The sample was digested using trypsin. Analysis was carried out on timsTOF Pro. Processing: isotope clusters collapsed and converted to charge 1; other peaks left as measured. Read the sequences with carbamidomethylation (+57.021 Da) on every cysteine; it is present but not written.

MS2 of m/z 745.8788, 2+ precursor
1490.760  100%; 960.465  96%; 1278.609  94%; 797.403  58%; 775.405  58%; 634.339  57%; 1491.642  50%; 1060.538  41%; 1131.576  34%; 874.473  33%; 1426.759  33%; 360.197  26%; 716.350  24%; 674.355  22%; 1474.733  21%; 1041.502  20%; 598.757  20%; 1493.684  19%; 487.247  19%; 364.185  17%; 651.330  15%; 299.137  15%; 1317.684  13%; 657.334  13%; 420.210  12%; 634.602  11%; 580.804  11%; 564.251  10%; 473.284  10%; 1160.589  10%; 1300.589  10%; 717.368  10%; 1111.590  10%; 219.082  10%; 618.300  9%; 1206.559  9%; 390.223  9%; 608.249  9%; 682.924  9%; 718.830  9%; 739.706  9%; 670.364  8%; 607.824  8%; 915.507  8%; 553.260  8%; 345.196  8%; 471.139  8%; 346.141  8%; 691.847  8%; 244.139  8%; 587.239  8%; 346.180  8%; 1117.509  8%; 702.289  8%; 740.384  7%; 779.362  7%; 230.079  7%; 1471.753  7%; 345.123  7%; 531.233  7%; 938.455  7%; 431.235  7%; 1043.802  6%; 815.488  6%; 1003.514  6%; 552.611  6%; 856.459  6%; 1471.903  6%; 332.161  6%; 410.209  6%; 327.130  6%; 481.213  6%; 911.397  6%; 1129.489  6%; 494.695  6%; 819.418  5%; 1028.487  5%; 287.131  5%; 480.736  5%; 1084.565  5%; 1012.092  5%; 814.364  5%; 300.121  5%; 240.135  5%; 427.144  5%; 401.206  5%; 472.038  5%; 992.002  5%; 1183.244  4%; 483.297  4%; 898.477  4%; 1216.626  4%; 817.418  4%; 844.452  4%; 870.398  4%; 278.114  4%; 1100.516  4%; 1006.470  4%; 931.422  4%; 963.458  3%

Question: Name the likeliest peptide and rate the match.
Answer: LVM[Oxidation]AGEVTNSLGQR, 90%

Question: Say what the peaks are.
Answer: {"b3+": 360.197, "b4+": 431.235, "y4+": 473.284, "y6-NH3+": 657.334, "y6+": 674.355, "y7+": 775.405, "b8+": 817.418, "y8-H2O+": 856.459, "y8+": 874.473, "y9+": 1003.514, "y10+": 1060.538, "b11+": 1131.576, "y12+": 1278.609, "p+": 1490.760}

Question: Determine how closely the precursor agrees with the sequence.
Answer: The error is -8.6 ppm relative to the theoretical m/z of 745.8852.

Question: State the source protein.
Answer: DNA (cytosine-5)-methyltransferase 1 (Dnmt1, P13864), residues 1200 to 1213.

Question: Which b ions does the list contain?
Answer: b3, b4, b8 and b11.

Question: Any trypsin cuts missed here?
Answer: None were missed.